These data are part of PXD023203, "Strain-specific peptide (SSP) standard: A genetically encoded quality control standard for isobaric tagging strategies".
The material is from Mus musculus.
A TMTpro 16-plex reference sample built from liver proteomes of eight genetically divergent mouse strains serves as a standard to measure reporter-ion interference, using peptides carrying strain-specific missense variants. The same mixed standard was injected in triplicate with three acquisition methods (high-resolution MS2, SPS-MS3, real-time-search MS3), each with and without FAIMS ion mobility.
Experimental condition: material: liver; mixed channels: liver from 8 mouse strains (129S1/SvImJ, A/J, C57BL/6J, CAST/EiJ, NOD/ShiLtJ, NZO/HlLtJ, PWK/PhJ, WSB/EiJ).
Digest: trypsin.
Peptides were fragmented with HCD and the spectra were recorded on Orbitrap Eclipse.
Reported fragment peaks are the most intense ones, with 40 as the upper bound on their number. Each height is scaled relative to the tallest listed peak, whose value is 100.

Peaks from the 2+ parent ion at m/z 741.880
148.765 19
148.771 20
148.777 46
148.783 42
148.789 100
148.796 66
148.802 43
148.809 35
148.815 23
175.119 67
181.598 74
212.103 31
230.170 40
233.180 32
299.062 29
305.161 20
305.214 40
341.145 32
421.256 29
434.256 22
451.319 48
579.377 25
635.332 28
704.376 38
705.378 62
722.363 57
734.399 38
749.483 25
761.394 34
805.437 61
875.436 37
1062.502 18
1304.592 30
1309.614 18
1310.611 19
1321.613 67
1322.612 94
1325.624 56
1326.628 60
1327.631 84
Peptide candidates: {"(+304.21)-SSENPNEVFR": 0.90}
Modifications: a TMTpro tag on the N-terminus
Molecular formula: C57[13C]7H100N16[15N]2O22
Cleavages seen: 4 of 9
Protein: Ubiquitin carboxyl-terminal hydrolase 5 (Usp5, P56399)
Location: 453-462
Measured neutral mass: 1481.745 Da
Peak identities:
148.765 19 none
148.771 20 none
148.777 46 none
148.783 42 none
148.789 100 none
148.796 66 none
148.802 43 none
148.809 35 none
148.815 23 none
175.119 67 y1
181.598 74 none
212.103 31 none
230.170 40 none
233.180 32 none
299.062 29 none
305.161 20 y2-NH3
305.214 40 intact tag
341.145 32 none
421.256 29 y3
434.256 22 none
451.319 48 none
579.377 25 none
635.332 28 none
704.376 38 none
705.378 62 none
722.363 57 b4
734.399 38 none
749.483 25 none
761.394 34 y6
805.437 61 none
875.436 37 y7
1062.502 18 b7
1304.592 30 none
1309.614 18 none
1310.611 19 none
1321.613 67 none
1322.612 94 none
1325.624 56 none
1326.628 60 none
1327.631 84 none